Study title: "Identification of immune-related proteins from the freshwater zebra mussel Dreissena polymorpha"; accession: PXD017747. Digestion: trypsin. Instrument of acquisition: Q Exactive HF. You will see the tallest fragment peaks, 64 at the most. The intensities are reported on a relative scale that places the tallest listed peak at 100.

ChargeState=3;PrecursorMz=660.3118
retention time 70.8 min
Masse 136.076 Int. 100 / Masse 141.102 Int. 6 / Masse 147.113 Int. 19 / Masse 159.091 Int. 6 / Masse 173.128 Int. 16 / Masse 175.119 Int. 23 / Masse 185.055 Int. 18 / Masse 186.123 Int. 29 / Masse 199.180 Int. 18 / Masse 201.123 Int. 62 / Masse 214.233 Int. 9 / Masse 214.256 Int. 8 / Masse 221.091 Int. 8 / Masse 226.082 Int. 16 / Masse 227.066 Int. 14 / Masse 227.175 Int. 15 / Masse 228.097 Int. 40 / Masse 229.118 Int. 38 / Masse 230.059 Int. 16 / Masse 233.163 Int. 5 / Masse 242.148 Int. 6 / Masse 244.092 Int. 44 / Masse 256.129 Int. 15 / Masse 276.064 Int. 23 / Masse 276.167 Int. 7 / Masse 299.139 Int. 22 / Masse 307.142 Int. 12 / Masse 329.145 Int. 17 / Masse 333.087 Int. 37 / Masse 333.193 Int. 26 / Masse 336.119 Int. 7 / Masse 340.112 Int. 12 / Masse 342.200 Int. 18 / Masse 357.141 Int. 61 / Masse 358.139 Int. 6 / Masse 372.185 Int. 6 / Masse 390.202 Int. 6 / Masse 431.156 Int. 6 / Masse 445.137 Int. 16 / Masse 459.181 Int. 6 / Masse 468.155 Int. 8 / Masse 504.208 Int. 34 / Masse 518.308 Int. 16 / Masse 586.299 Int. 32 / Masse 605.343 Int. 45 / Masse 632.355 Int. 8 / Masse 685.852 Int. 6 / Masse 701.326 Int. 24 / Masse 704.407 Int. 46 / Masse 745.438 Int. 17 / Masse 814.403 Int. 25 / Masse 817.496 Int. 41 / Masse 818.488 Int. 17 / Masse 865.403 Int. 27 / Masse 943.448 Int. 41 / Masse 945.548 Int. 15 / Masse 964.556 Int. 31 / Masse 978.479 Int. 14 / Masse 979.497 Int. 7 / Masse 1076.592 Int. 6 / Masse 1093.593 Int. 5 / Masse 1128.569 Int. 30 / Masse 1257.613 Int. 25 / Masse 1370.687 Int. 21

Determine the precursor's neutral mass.
1977.914 Da, i.e. (m/z − 1.00728) × 3.

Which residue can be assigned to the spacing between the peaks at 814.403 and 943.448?
The residue matching the gap of 129.045 is glutamate (E), residue mass 129.043.

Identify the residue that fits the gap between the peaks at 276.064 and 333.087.
Taking the difference yields 57.023, in agreement with glycine (G), residue mass 57.021.

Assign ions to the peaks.
m/z 175.12: y1
m/z 276.17: y2
m/z 586.30: y4
m/z 701.33: y5
m/z 814.40: y6
m/z 943.45: y7
m/z 1128.57: y9
m/z 1257.61: y10
m/z 1370.69: y11
m/z 685.85: y11^2
m/z 276.06: b2
m/z 333.09: b3
m/z 336.12: DGY internal
m/z 136.08: imm. Y

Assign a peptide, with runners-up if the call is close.
C(cam)DGYILEGKELDFYTR
Estimated confidence: 99%

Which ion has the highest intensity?
m/z: 136.076 | Ion: imm. Y | Description: the immonium ion of tyrosine